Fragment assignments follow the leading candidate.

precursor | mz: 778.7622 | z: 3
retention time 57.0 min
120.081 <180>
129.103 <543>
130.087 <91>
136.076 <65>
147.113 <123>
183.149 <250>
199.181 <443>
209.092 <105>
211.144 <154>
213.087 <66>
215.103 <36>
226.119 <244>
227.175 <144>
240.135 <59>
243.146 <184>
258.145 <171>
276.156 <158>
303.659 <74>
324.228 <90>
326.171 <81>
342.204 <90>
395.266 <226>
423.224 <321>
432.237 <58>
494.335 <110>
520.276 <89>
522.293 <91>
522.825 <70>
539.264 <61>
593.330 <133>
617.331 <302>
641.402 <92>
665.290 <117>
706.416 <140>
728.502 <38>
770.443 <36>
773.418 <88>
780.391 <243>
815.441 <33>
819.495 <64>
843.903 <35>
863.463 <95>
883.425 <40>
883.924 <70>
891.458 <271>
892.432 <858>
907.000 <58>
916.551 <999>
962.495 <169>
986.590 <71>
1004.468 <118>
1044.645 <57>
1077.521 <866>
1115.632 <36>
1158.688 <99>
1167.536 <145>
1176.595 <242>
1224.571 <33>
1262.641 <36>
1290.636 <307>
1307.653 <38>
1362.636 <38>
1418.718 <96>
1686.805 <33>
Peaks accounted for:
mz,ion
147.113,y1 +K
276.156,y2 +E
423.224,y3 +F
522.293,y4 +V
593.330,y5 +A
706.416,y6 +I
819.495,y7 +I
916.551,y8 +P
1044.645,y9 +K
522.825,y9^2
1158.688,y10 +N
665.290,b5
891.458,b7 +LI
962.495,b8 +A
1077.521,b9 +D
539.264,b9^2
1176.595,b10 +V
1290.636,b11 +N
1418.718,b12 +K
907.000,b16^2
129.103,y1-H2O
130.087,y1-NH3
258.145,y2-H2O
770.443,y14-NH3^2
863.463,a7
1262.641,a11
183.149,internal PI-CO
211.144,internal PI
215.103,internal DV
243.146,internal NK
324.228,internal PII
395.266,internal PIIA
494.335,internal PIIAV
641.402,internal PIIAVF
120.081,Imm-F
136.076,Imm-Y
Top hit: SERYELIADVNKPIIAVFEK
Assignment confidence: near certain
Mods: none
Formula: C107H172N26O32
Precursor mass error: +0.7 ppm
Backbone bonds with an ion: 14 of 19
Order taken from the database: S1-E5
Probable co-eluting peptide: IIDPLPPIDHSEIDYPPFEK (3+), giving b2 227.175, b3 342.204, y4 520.276, y5 617.331, y6 780.391, y14 1686.805

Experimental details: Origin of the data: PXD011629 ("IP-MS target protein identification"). Digest: trypsin. Fragmentation was done with HCD.